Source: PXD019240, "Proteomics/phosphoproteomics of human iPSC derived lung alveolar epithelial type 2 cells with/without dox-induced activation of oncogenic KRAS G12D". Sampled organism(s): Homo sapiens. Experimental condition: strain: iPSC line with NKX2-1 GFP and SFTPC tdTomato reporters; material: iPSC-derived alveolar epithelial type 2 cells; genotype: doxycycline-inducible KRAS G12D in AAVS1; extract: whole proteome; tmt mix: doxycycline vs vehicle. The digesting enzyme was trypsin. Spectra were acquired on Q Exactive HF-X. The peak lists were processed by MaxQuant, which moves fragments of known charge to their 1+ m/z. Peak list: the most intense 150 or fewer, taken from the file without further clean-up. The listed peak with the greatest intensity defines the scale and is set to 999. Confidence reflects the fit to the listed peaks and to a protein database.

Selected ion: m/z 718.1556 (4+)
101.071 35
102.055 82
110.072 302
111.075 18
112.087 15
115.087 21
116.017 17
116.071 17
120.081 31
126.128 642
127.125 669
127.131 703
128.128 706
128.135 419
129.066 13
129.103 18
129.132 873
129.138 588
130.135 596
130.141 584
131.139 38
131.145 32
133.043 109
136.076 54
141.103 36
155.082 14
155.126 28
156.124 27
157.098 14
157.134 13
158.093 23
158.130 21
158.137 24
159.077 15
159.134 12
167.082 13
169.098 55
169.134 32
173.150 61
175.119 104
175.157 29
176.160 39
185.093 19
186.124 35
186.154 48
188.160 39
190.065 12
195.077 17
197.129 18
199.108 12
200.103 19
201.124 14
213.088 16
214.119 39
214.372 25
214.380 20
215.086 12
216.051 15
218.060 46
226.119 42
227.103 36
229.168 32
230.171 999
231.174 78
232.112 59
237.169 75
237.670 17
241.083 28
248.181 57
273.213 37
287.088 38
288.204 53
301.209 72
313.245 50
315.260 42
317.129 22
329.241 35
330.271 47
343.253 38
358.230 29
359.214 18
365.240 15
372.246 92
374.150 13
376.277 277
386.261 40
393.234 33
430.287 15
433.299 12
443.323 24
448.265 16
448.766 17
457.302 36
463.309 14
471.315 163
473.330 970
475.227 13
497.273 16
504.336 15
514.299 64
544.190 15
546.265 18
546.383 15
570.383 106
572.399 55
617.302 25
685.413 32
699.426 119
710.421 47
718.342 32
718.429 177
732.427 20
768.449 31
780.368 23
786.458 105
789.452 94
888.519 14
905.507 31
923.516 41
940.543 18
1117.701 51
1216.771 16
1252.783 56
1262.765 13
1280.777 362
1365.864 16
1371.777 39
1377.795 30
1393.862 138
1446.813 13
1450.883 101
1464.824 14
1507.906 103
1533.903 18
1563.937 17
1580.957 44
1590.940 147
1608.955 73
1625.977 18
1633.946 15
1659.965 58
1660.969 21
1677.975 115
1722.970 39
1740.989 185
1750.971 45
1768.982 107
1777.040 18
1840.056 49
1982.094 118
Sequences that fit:
1) [TMT6plex]-AAVVESHK[TMT6plex]LGGTC[Carbamidomethyl]VNVGC[Carbamidomethyl]VPK[TMT6plex] - 0.99
Formula: C116[13C]12H216N31[15N]3O35S2
Error: +0.4 ppm
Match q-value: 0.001
From protein: Glutathione reductase, mitochondrial (GSR, P00390)
Position in protein: 90-110
Organism: Homo sapiens
Neutral mass: 2868.593 Da
Explained peaks:
376.28 y1
473.33 y2
237.17 y2 2+
572.40 y3
732.43 y4
789.45 y5
888.52 y6
301.21 b1
372.25 b2
471.32 b3
570.38 b4
699.43 b5
786.46 b6
923.52 b7
1280.78 b8
1393.86 b9
1450.88 b10
1507.91 b11
1608.96 b12
1768.98 b13
1982.09 b15
768.45 b6-H2O
905.51 b7-H2O
1262.77 b8-H2O
1590.94 b12-H2O
1750.97 b13-H2O
273.21 a1
443.32 a3
1252.78 a8
1365.86 a9
1580.96 a12
1740.99 a13
129.10 internal VG-CO
157.10 internal VG
159.08 internal GT
169.13 internal VP-CO
186.12 internal VN-CO
190.07 internal GC[Carbamidomethyl]-CO
197.13 internal VP
214.12 internal VN
218.06 internal GC[Carbamidomethyl]
317.13 internal VGC[Carbamidomethyl]
374.15 internal C[Carbamidomethyl]VN
102.06 immonium E
110.07 immonium H
133.04 immonium C(cam)
230.17 whole tag
126.13 reporter ion
127.13 reporter ion
127.13 reporter ion
128.13 reporter ion
128.14 reporter ion
129.13 reporter ion
129.14 reporter ion
130.14 reporter ion
130.14 reporter ion
131.14 reporter ion
131.15 reporter ion
111.08 immonium H iso1
231.17 whole tag iso1
237.67 y2 2+ iso1